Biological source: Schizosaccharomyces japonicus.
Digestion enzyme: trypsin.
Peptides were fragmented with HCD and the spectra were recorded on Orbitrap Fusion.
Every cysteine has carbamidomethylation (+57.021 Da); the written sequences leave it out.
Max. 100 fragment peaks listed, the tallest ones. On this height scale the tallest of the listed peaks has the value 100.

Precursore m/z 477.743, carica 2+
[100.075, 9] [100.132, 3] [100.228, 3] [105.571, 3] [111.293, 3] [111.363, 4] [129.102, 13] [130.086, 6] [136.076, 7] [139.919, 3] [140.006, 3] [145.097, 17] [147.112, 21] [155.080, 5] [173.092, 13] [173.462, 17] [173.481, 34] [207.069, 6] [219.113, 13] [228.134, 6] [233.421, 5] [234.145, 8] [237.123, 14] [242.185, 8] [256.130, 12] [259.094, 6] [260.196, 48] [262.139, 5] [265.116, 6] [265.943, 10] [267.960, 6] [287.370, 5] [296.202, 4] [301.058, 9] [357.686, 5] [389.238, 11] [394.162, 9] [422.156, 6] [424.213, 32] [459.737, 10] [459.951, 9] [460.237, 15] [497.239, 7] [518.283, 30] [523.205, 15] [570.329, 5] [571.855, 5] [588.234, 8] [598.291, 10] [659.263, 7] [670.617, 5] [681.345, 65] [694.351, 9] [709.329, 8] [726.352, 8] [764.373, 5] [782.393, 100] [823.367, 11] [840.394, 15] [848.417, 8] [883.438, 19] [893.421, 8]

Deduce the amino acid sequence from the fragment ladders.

The uncharged mass of the precursor at m/z 477.743 (2+) is 953.471 Da.

y series, reading in from the C-terminus, initial value water plus a proton (19.018):
y1 147.112: +128.094 = K
y2 260.196: +113.084 = L/I
y3 389.238: +129.042 = E
y4 518.283: +129.045 = E
y5 681.345: +163.062 = Y
y6 782.393: +101.048 = T
y7 883.438: +101.045 = T
MH+ exceeds the last y ion by 71.04, corresponding to A

Peptide match ATTYEEIK; calc. mass 953.471 Da. The mass differences alone cannot distinguish L from I.

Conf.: near certain, 99%
Explained peaks:
782.393,y6
681.345,y5
260.196,y2
518.283,y4
147.112,y1
883.438,y7
145.097,a2
523.205,internal-TYEE
237.123,internal-TY-CO
173.092,b2
129.102,y1-H2O
256.130,b3-H2O
389.238,y3
394.162,internal-TYE
242.185,y2-H2O
136.076,imm Y
259.094,internal-EE
130.086,y1-NH3
265.116,internal-TY
422.156,internal-YEE
155.080,b2-H2O